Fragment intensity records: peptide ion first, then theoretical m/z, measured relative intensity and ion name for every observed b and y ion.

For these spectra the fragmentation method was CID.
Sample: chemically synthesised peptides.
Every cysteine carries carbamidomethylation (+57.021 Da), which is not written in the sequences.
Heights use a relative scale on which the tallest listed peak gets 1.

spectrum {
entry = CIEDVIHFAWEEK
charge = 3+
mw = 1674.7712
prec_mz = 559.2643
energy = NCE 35
m/z        Height     annotation
203.103    0.01       y3(2+)
274.122    0.09       b2
276.155    0.18       y2
403.165    0.05       b3
405.198    0.03       y3
434.205    0.06       b7(2+)
473.725    0.17       y7(2+)
507.739    0.02       b8(2+)
518.192    0.07       b4
530.267    0.14       y8(2+)
543.258    0.10       b9(2+)
579.801    0.16       y9(2+)
591.277    0.04       y4
617.260    0.04       b5
636.298    0.06       b10(2+)
637.314    0.21       y10(2+)
662.314    0.06       y5
700.819    0.09       b11(2+)
701.836    1.00       y11(2+)
730.344    0.04       b6
758.378    0.09       y12(2+)
765.340    0.05       b12(2+)
809.383    0.10       y6
946.442    0.05       y7
1085.508   0.02       b9
}

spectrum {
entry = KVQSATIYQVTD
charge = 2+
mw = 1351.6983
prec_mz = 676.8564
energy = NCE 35
m/z        Height     annotation
228.171    0.02       b2
235.092    0.30       y2
334.161    0.11       y3
356.229    0.14       b3
443.261    0.03       b4
446.250    0.06       b8(2+)
462.219    0.29       y4
510.280    0.10       b9(2+)
514.298    0.39       b5
559.814    0.99       b10(2+)
610.338    0.89       b11(2+)
615.346    0.26       b6
625.283    0.70       y5
728.430    0.72       b7
738.367    0.23       y6
839.415    0.38       y7
891.493    0.61       b8
910.452    0.05       y8
997.484    0.17       y9
1019.552   0.59       b9
1118.620   1.00       b10
1125.542   0.05       y10
}

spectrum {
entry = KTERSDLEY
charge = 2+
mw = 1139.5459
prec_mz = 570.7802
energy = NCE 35
m/z        Height     annotation
182.081    0.05       y1
311.124    0.02       y2
359.193    0.06       b3
415.722    0.06       b7(2+)
424.208    0.05       y3
480.243    1.00       b8(2+)
515.294    0.03       b4
539.235    0.01       y4
717.353    0.19       b6
782.368    0.05       y6
830.437    0.14       b7
911.411    0.07       y7
959.479    0.13       b8
1012.458   0.26       y8
}

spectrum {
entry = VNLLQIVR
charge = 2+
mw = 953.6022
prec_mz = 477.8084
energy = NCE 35
m/z        Height     annotation
175.119    0.13       y1
214.119    0.54       b2
274.187    0.17       y2
327.203    0.48       b3
371.253    0.07       y6(2+)
387.271    0.30       y3
428.274    0.11       y7(2+)
440.287    0.28       b4
515.330    0.98       y4
568.345    0.09       b5
628.414    1.00       y5
681.429    0.09       b6
741.498    0.91       y6
780.498    0.15       b7
855.541    0.07       y7
}

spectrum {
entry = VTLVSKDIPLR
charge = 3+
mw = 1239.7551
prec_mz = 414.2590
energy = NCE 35
m/z        Height     annotation
193.132    0.10       y3(2+)
201.123    0.18       b2
288.203    0.03       y2
314.207    0.05       b3
371.235    0.02       y6(2+)
372.219    0.05       b7(2+)
385.256    0.50       y3
428.761    0.10       b8(2+)
464.285    0.28       y8(2+)
498.340    0.04       y4
500.308    0.70       b5
520.827    1.00       y9(2+)
571.351    0.30       y10(2+)
613.367    0.07       y5
628.403    0.03       b6
743.430    0.12       b7
856.514    0.03       b8
}

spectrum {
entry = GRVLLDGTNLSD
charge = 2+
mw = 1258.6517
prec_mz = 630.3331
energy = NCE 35
m/z        Height     annotation
214.130    0.01       b2
221.077    0.15       y2
313.198    0.02       b3
334.161    0.04       y3
406.735    0.01       b8(2+)
426.282    0.14       b4
448.204    0.07       y4
463.756    0.09       b9(2+)
520.298    0.71       b10(2+)
539.366    0.32       b5
549.251    0.02       y5
563.814    1.00       b11(2+)
606.273    0.11       y6
654.393    0.29       b6
711.415    0.05       b7
721.300    0.21       y7
812.462    0.17       b8
834.384    0.13       y8
926.505    0.24       b9
947.468    0.03       y9
1039.589   0.65       b10
1046.536   0.03       y10
}

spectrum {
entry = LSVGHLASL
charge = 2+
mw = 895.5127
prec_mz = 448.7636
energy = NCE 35
m/z        Height     annotation
132.102    0.11       y1
201.123    0.42       b2
219.134    0.55       y2
290.171    0.07       y3
300.192    0.19       b3
304.182    0.01       b6(2+)
339.700    0.05       b7(2+)
348.706    0.27       y7(2+)
357.213    0.01       b4
383.216    0.27       b8(2+)
392.222    0.06       y8(2+)
403.255    0.08       y4
494.272    0.10       b5
540.314    0.03       y5
597.336    0.44       y6
607.356    0.13       b6
678.393    0.90       b7
696.404    1.00       y7
765.425    0.60       b8
783.436    0.37       y8
}

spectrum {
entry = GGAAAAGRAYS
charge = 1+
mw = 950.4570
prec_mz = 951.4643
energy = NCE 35
m/z        Height     annotation
328.162    0.09       b5
340.150    0.03       y3
399.199    0.13       b6
456.220    0.05       b7
496.251    0.04       y4
553.273    0.07       y5
612.321    0.68       b8
624.310    0.10       y6
683.358    0.24       b9
695.347    0.09       y7
766.384    0.08       y8
837.421    0.10       y9
846.422    1.00       b10
894.443    0.04       y10
}

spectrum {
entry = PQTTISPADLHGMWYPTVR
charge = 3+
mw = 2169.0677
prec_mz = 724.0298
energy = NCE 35
m/z        Height     annotation
226.119    0.06       b2
327.166    0.06       b3
375.235    0.01       y3
411.219    0.26       y6(2+)
428.214    0.02       b4
472.288    0.11       y4
505.250    0.01       y8(2+)
541.298    0.04       b5
573.779    0.07       y9(2+)
581.299    0.05       b11(2+)
609.809    0.04       b12(2+)
628.330    0.02       b6
630.321    0.23       y10(2+)
635.351    0.08       y5
675.330    0.04       b13(2+)
687.835    0.02       y11(2+)
768.369    0.01       b14(2+)
771.880    0.20       y13(2+)
796.420    0.02       b8
815.396    0.42       y14(2+)
821.430    0.10       y6
849.901    0.02       b15(2+)
871.938    0.18       y15(2+)
898.427    0.02       b16(2+)
911.447    0.12       b9
922.462    0.28       y16(2+)
952.471    0.04       y7
972.985    1.00       y17(2+)
998.485    0.02       b18(2+)
1009.492   0.24       y8
1024.531   0.02       b10
1037.015   0.02       y18(2+)
1146.551   0.03       y9
1259.635   0.02       y10
}

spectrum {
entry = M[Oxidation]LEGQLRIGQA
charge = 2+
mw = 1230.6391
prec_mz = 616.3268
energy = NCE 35
m/z        Height     annotation
218.114    0.02       y2
261.127    0.05       b2
275.135    0.02       y3
388.219    0.06       y4
390.169    0.07       b3
422.721    0.01       b7(2+)
447.191    0.01       b4
479.263    0.02       b8(2+)
486.267    0.03       y9(2+)
507.774    0.03       b9(2+)
542.809    0.03       y10(2+)
544.320    0.17       y5
571.803    1.00       b10(2+)
575.249    0.07       b5
657.404    0.10       y6
688.333    0.06       b6
785.463    0.04       y7
842.484    0.21       y8
844.435    0.16       b7
957.519    0.11       b8
971.527    0.13       y9
1014.540   0.06       b9
}

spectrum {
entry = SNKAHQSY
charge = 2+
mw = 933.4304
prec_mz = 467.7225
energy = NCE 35
m/z        Height     annotation
182.081    0.39       y1
201.111    0.02       b4(2+)
202.082    0.19       b2
267.619    0.03       y4(2+)
269.113    0.51       y2
269.640    0.10       b5(2+)
303.138    0.01       y5(2+)
330.177    0.09       b3
333.670    0.21       b6(2+)
367.185    0.27       y6(2+)
377.186    1.00       b7(2+)
397.172    0.39       y3
401.214    0.21       b4
424.206    0.24       y7(2+)
534.231    0.37       y4
538.273    0.77       b5
605.268    0.46       y5
666.332    0.59       b6
733.363    0.34       y6
753.364    0.11       b7
847.406    0.02       y7
}

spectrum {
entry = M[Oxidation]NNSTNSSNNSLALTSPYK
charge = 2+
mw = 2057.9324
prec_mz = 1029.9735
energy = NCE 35
m/z        Height     annotation
310.176    0.02       y2
376.129    0.10       b3
407.229    0.54       y3
463.161    0.12       b4
494.261    0.86       y4
547.298    0.04       y10(2+)
564.208    0.03       b5
595.309    0.85       y5
678.251    0.15       b6
691.352    0.02       y13(2+)
708.393    0.92       y6
748.373    0.15       y14(2+)
765.283    0.11       b7
779.430    1.00       y7
798.897    0.01       y15(2+)
842.413    0.06       y16(2+)
852.315    0.05       b8
892.514    0.27       y8
899.434    0.20       y17(2+)
956.456    0.02       y18(2+)
966.358    0.27       b9
979.546    0.43       y9
1080.401   0.09       b10
1093.589   0.31       y10
1167.433   0.06       b11
1207.632   0.42       y11
1280.517   0.13       b12
1294.664   0.65       y12
1351.554   0.19       b13
1381.696   0.70       y13
1464.638   0.26       b14
1495.739   0.52       y14
1565.686   0.27       b15
1596.786   0.28       y15
1652.718   0.21       b16
1683.818   0.29       y16
1797.861   0.09       y17
1912.834   0.05       b18
}